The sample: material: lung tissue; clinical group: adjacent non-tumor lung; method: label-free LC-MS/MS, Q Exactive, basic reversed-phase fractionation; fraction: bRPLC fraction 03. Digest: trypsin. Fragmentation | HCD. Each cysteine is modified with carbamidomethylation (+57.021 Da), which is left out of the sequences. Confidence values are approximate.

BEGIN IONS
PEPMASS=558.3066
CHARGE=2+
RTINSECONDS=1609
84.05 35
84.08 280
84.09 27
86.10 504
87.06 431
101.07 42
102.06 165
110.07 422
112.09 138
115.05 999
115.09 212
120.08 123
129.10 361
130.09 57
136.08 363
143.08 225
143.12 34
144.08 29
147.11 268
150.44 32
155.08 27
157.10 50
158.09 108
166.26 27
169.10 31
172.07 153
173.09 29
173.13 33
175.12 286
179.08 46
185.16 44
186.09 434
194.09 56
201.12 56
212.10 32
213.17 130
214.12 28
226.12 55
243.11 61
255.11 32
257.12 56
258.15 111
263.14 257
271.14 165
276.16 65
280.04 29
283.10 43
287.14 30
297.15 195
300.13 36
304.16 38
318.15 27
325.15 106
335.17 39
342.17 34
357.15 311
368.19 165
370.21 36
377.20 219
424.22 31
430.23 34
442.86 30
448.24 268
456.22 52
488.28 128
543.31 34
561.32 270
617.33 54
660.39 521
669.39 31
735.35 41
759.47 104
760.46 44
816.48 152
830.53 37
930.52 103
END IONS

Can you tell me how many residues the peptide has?
Residue count: 11.

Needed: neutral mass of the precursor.
Neutral mass: 1114.599 Da; formula: (m/z − 1.00728) × 2.

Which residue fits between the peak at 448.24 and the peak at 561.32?
Observed 113.08, residue mass 113.08, matched to leucine or isoleucine (L/I).

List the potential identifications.
[Carbamyl]-AANGVVLATEK
Confidence in the match: very high
Could also be: none

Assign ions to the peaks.
84.05 (Imm-E-H2O), 84.08 (Imm-K-NH3), 86.10 (Imm-L/I), 87.06 (a1), 102.06 (Imm-E), 115.05 (b1), 129.10 (y1-H2O), 130.09 (y1-NH3), 144.08 (int NG-CO), 147.11 (y1), 155.08 (int AT-H2O), 157.10 (int GV), 158.09 (a2), 172.07 (int NG), 173.09 (int AT), 186.09 (b2), 243.11 (int ANG), 258.15 (y2-H2O), 271.14 (int NGV), 276.16 (y2), 283.10 (b3-NH3), 300.13 (b3), 357.15 (b4), 370.21 (int NGVV), 377.20 (y3), 430.23 (y4-H2O), 448.24 (y4), 456.22 (b5), 543.31 (y5-H2O), 561.32 (y5), 660.39 (y6), 759.47 (y7), 816.48 (y8), 930.52 (y9)

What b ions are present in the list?
b1, b2, b3, b4 and b5.

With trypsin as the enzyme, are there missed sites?
The peptide contains none.

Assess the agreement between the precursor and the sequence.
Compared with the calculated m/z (558.3064), the error amounts to +0.4 ppm.